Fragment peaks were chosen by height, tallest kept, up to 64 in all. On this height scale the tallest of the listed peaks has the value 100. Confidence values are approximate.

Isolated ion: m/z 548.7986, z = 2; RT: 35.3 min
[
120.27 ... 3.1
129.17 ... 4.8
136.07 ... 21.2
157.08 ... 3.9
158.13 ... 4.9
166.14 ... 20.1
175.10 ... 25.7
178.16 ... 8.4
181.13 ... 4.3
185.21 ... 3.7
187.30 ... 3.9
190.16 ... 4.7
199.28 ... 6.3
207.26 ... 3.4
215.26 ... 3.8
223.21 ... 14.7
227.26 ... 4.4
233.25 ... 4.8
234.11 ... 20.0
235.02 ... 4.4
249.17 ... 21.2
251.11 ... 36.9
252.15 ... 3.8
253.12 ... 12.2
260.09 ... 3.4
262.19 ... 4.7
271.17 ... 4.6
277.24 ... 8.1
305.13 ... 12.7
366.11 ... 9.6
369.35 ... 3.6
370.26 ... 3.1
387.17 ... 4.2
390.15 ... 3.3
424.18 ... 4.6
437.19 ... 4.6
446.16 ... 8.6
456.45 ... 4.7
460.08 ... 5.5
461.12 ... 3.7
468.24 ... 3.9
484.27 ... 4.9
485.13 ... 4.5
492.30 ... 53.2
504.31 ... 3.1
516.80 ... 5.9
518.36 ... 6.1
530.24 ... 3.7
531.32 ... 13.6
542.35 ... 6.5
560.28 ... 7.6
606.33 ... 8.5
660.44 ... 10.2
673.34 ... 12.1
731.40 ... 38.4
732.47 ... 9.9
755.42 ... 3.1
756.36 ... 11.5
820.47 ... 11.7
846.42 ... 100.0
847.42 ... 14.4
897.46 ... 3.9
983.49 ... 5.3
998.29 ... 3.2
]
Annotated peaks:
175.10	y1
387.17	y3
660.44	y5
731.40	y6
846.42	y7
983.49	y8
492.30	y8++
251.11	b2
366.11	b3
437.19	b4
157.08	y1-H2O
158.13	y1-NH3
271.17	y2-NH3
530.24	y4-NH3
233.25	b2-H2O
234.11	b2-NH3
223.21	a2
732.47	y6 iso1
847.42	y7 iso1
Assignment: LHDALC[+57.0215]VIR 50% / IHDALC[+57.0215]VIR 50%
These differ only by I and L, which have the same mass.
Precursor neutral mass: 1095.583 Da

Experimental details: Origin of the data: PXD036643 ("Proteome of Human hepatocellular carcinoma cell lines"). The biological material was derived from Homo sapiens. Sample conditions: run type: fraction series; strain: HCCLM3; material: cultured cells; health: hepatocellular carcinoma; medium: DMEM with 10% fetal bovine serum; extract: whole-cell lysate tryptic peptides, high-pH reversed-phase fractionated; fraction: 5. Proteolysis was carried out with trypsin. The instrument in this experiment was Q Exactive HF; ions were fragmented by HCD. Fragment m/z values are accurate only to about 0.5.